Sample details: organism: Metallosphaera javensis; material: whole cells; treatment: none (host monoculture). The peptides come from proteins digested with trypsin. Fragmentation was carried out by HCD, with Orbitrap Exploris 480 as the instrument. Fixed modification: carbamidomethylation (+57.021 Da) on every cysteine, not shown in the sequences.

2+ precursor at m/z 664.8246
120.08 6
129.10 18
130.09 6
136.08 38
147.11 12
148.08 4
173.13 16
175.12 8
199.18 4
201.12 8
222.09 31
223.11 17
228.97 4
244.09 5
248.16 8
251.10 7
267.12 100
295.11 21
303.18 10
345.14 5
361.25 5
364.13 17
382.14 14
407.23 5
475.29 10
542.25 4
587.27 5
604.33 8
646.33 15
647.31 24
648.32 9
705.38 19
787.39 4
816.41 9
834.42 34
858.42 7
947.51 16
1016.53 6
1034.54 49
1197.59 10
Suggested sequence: MYSIETENLTK (very strong, 99%)
Mods: none; Molecular formula: C57H93N13O21S; Calculated monoisotopic mass: 1327.6330 Da; Precursor mass error: +1.3 ppm; Bonds covered: 10 of 10; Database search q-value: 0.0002
Labelled peaks: 267.12 is a2, 1034.54 is y9, 136.08 is imm Y, 834.42 is y7, 295.11 is b2, 705.38 is y6, 129.10 is y1-H2O, 364.13 is b3-H2O, 223.11 is internal-YS-CO, 947.51 is y8, 173.13 is internal-SI-CO, 382.14 is b3, 147.11 is y1, 475.29 is y4, 1197.59 is y10, 816.41 is y7-H2O, 201.12 is internal-SI, 248.16 is y2, 604.33 is y5, 251.10 is internal-YS, 130.09 is y1-NH3, 1016.53 is y9-H2O, 345.14 is internal-TEN, 361.25 is y3, 244.09 is internal-EN